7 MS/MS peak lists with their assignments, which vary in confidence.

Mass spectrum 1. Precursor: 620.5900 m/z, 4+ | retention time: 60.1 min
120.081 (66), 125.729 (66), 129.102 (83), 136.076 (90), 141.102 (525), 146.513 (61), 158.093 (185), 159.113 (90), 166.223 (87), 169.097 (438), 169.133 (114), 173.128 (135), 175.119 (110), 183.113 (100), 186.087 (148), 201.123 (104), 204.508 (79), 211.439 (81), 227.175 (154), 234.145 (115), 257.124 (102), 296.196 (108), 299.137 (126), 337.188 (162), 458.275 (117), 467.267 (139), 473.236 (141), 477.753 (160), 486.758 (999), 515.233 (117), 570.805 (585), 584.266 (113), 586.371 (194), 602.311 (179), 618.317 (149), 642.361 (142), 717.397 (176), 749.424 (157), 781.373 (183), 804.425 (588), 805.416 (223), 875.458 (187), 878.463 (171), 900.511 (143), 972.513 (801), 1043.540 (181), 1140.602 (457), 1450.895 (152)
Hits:
#1 NAAQELATLLLSLPAPASVQQQSK at M+1 (more likely than not)
#2 NAAQ(+0.98)ELATLLLSLPAPASVQQQSK (less likely)
Protein: E3 ubiquitin-protein ligase UBR4 (UBR4, Q5T4S7) | Location: 2503-2526 | Protein's organism: Homo sapiens
Marked peaks (top candidate):
  234.145 y2
  618.317 y5
  717.397 y6
  804.425 y7
  875.458 y8
  972.513 y9
  486.758 y9^2
  1043.540 y10
  1140.602 y11
  570.805 y11^2
  186.087 b2
  257.124 b3
  129.102 y1-18
  473.236 y4-17
  477.753 y9-18^2
  158.093 a2
  141.102 PA-28 internal
  169.097 PA internal
  173.128 LS-28 internal
  183.113 LS-18 internal
  201.123 LS internal
  227.175 LL internal
  337.188 PAPA internal

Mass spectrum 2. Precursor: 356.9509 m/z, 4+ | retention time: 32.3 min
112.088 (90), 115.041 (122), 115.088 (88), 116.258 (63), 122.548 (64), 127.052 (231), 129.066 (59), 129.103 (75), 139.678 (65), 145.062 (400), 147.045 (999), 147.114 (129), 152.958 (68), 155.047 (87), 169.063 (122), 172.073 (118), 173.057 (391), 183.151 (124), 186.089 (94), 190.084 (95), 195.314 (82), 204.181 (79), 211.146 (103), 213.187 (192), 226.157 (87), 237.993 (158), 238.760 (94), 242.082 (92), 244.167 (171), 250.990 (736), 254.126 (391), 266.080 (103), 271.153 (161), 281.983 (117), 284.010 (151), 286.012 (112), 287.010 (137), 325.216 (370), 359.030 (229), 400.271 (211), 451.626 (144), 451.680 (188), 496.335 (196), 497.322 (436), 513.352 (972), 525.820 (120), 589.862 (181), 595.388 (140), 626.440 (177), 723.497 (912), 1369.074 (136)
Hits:
#1 MN(+0.98)GQNRPLIRPK (almost certain)
Theoretical neutral mass: 1423.7718 Da | Protein: Erythroid transcription factor (GATA1, P15976) | Location: 234-245 | Protein's organism: Homo sapiens | Order taken from the database: M1-N2, G3-Q4, N5-R6
Marked peaks:
  147.114 y1
  244.167 y2
  400.271 y3
  513.352 y4
  626.440 y5
  723.497 y6
  497.322 y8^2
  589.862 y10^2
  129.103 y1-18
  226.157 y2-18
  496.335 y4-17
  112.088 imm. R-17

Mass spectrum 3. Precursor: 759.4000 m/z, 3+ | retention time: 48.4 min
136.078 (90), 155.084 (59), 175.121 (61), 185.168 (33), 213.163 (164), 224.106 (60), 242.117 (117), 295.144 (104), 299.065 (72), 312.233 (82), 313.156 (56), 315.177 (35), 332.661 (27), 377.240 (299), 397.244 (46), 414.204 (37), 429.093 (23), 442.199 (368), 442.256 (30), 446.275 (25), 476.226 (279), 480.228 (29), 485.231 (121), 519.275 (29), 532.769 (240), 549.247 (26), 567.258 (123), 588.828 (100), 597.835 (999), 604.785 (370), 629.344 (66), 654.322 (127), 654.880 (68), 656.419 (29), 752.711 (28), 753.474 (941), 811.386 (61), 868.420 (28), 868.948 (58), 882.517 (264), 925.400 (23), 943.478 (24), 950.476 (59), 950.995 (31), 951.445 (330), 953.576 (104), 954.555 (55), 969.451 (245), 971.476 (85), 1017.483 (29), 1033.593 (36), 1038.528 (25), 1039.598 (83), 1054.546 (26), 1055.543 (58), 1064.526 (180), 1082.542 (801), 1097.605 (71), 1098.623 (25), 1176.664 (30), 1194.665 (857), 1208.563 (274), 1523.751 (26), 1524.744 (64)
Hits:
#1 HINDSPFGTLPGSAEPPLTAVR (almost certain)
Theoretical neutral mass: 2275.1597 Da | Protein: Reticulon-4 receptor (RTN4R, Q9BZR6) | Location: 378-399 | Protein's organism: Homo sapiens | Order taken from the database: H1-D4, G8-T9, G12-A14, P17-L18, T19-V21
Marked peaks:
  175.121 y1
  446.275 y4
  656.419 y6
  753.474 y7
  377.240 y7^2
  882.517 y8
  1097.605 y11
  1194.665 y12
  597.835 y12^2
  480.228 b4
  567.258 b5
  332.661 b6^2
  811.386 b7
  969.451 b9
  485.231 b9^2
  1082.542 b10
  1176.664 y12-18
  588.828 y12-18^2
  549.247 b5-18
  951.445 b9-18
  476.226 b9-18^2
  1064.526 b10-18
  532.769 b10-18^2
  1054.546 a10
  155.084 PG internal
  224.106 PGS-18 internal
  242.117 PGS internal
  313.156 PGSA internal
  442.199 PGSAE internal

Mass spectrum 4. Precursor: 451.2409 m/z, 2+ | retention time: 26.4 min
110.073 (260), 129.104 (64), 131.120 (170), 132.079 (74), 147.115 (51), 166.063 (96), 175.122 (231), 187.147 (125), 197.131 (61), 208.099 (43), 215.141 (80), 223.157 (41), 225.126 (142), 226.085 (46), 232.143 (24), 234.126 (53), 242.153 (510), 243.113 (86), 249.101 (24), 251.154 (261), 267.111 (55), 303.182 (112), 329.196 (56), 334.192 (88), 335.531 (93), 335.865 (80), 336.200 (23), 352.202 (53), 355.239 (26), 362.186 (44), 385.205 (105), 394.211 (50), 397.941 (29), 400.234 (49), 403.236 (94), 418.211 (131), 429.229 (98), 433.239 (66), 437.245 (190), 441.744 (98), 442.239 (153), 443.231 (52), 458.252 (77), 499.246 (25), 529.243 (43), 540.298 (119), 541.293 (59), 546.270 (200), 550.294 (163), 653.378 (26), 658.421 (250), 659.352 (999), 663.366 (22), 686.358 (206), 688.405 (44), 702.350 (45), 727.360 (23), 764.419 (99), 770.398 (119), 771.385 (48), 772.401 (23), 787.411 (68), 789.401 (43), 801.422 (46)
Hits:
#1 IQLQDAGR at M+1 (highly likely)
Theoretical neutral mass: 899.4825 Da | Order taken from the database: none
Marked peaks:
  175.122 y1
  232.143 y2
  303.182 y3
  418.211 y4
  546.270 y5
  659.352 y6
  787.411 y7
  394.211 y7^2
  242.153 b2
  355.239 b3
  529.243 y5-17
  385.205 y7-18^2
  225.126 b2-17
  442.239 precursor-17^2

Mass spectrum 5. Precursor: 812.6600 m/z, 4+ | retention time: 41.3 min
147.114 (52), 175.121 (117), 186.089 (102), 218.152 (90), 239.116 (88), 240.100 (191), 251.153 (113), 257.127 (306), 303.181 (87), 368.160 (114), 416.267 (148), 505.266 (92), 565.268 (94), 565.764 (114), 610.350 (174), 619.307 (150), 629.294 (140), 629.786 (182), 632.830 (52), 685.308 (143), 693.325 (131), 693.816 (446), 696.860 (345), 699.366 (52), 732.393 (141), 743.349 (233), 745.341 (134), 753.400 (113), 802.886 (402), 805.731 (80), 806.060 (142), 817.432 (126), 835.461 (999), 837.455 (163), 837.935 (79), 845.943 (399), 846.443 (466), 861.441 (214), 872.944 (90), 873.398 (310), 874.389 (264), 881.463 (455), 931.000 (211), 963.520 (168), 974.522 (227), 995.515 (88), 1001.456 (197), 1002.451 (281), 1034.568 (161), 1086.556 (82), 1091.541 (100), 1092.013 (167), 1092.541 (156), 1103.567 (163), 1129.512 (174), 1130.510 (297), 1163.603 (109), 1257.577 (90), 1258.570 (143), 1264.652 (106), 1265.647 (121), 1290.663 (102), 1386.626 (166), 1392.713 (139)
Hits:
#1 (+42.01)-LYQHYQQQQQVAGGALGATEAQPQGHLQR (almost certain)
Theoretical neutral mass: 3246.5919 Da | Protein: Class A basic helix-loop-helix protein 15 (BHLHA15, Q7RTS1) | Location: 149-177 | Protein's organism: Homo sapiens | Order taken from the database: L1-Q10, G14-A15, G17-A18, P23-Q24, G25-H26
Marked peaks:
  175.121 y1
  303.181 y2
  416.267 y3
  610.350 y5
  835.461 y7
  963.520 y8
  1034.568 y9
  1163.603 y10
  1264.652 y11
  632.830 y11^2
  1392.713 y13
  696.860 y13^2
  753.400 y14^2
  817.432 y16^2
  845.943 y17^2
  881.463 y18^2
  931.000 y19^2
  872.944 y18-17^2
  186.089 AGG internal
  257.127 AGGA internal
  846.443 y17^2 isotope
  1265.647 y11 isotope

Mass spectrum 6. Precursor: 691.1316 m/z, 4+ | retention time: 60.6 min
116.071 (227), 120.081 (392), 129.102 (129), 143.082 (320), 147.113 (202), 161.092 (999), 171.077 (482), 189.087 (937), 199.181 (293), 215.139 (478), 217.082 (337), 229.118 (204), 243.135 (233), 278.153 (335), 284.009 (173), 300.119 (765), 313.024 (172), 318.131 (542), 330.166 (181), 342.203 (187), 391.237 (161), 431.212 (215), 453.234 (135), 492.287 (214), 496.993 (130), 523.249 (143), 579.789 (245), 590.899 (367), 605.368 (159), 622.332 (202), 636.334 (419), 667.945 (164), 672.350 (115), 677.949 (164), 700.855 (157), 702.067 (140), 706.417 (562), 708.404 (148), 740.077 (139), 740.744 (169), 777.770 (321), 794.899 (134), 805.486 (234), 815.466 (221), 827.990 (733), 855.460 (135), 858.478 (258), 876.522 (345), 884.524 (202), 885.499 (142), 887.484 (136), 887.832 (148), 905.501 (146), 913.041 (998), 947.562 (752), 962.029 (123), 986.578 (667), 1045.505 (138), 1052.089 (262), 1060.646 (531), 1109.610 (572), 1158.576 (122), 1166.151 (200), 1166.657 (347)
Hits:
#1 TSELLDMFGISTRHIIAAVTLTLMK (almost certain)
Theoretical neutral mass: 2760.4918 Da | Protein: Transketolase-like protein 2 (TKTL2, Q9H0I9) | Location: 602-626 | Protein's organism: Homo sapiens | Order taken from the database: S11-H14
Marked peaks:
  147.113 y1
  278.153 y2
  391.237 y3
  492.287 y4
  605.368 y5
  706.417 y6
  805.486 y7
  876.522 y8
  947.562 y9
  1060.646 y10
  827.990 y15^2
  884.524 y16^2
  913.041 y17^2
  986.578 y18^2
  1052.089 y19^2
  1109.610 y20^2
  740.077 y20^3
  1166.151 y21^2
  777.770 y21^3
  815.466 y22^3
  858.478 y23^3
  887.484 y24^3
  189.087 b2
  318.131 b3
  431.212 b4
  794.899 b14^2
  129.102 y1-18
  171.077 b2-18
  300.119 b3-18
  161.092 a2
  143.082 AA internal
  215.139 TL internal
  217.082 SE internal
  229.118 LD internal
  243.135 EL internal
  330.166 SEL internal
  342.203 LLD internal
  120.081 imm. F
  1166.657 y21^2 isotope

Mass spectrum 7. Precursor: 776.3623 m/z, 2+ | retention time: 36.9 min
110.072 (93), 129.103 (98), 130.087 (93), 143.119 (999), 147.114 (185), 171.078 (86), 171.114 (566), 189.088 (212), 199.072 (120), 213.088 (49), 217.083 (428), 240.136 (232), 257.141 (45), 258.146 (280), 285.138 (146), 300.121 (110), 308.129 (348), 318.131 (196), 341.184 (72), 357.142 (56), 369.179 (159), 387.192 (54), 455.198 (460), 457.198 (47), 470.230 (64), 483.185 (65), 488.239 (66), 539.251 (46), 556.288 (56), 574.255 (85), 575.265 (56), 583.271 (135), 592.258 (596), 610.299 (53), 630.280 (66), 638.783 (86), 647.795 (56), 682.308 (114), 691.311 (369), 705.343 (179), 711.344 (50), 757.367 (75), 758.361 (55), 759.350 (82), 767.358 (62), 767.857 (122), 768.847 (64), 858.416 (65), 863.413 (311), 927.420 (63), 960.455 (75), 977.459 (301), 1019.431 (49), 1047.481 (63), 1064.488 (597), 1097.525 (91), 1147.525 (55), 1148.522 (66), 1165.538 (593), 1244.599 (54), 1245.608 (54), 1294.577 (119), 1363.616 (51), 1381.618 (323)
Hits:
#1 GISETSN(+0.98)SALHFC(+57.02)K (highly likely)
Theoretical neutral mass: 1550.7035 Da | Protein: Cell division cycle protein 20 homolog B (CDC20B, Q86Y33) | Location: 131-144 | Protein's organism: Homo sapiens | Order taken from the database: G1-I2, N7-C13
Marked peaks:
  147.114 y1
  977.459 y8
  1064.488 y9
  1165.538 y10
  583.271 y10^2
  1294.577 y11
  647.795 y11^2
  1381.618 y12
  691.311 y12^2
  171.114 b2
  258.146 b3
  387.192 b4
  488.239 b5
  575.265 b6
  129.103 y1-18
  130.087 y1-17
  1147.525 y10-18
  638.783 y11-18^2
  682.308 y12-18^2
  240.136 b3-18
  369.179 b4-18
  470.230 b5-18
  143.119 a2
  767.358 precursor-18^2
  767.857 precursor-17^2
  171.078 TS-18 internal
  189.088 TS internal
  199.072 SE-18 internal
  217.083 SE internal
  257.141 HF-28 internal
  285.138 HF internal
  300.121 SET-18 internal
  318.131 SET internal
  110.072 imm. H
  1148.522 y10-18 isotope

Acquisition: Taxonomy: Homo sapiens. The protease used was trypsin. The data were collected using HCD fragmentation.